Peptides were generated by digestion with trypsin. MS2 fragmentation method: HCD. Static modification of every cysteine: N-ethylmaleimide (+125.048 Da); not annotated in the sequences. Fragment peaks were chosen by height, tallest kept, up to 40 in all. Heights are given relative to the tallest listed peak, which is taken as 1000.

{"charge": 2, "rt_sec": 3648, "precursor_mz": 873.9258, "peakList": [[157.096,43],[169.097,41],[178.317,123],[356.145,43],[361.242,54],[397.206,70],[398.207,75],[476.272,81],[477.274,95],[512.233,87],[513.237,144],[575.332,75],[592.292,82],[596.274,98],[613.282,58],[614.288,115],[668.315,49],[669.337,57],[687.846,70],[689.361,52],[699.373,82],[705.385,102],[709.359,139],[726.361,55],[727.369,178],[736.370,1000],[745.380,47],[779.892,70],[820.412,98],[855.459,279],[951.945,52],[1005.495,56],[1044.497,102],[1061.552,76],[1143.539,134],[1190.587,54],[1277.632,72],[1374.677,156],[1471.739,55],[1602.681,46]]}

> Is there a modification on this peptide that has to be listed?
Modifications to report: none.

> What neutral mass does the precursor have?
1745.837 Da, obtained as 2 × (m/z − 1.00728).

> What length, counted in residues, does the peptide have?
16 residues long.

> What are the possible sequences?
TSSPPSEQIMNPVGFR, 99%

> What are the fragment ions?
y13^2 (736.37), y13-18^2 (727.37), y12 (1374.68), y7 (820.41), y9 (1061.55), y5 (575.33), y11 (1277.63), y14^2 (779.89), y12^2 (687.85), y13 (1471.74), y10 (1190.59), y6 (689.36), internal VG (157.10)

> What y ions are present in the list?
y5, y6, y7, y9, y10, y11, y12, y13 and y14.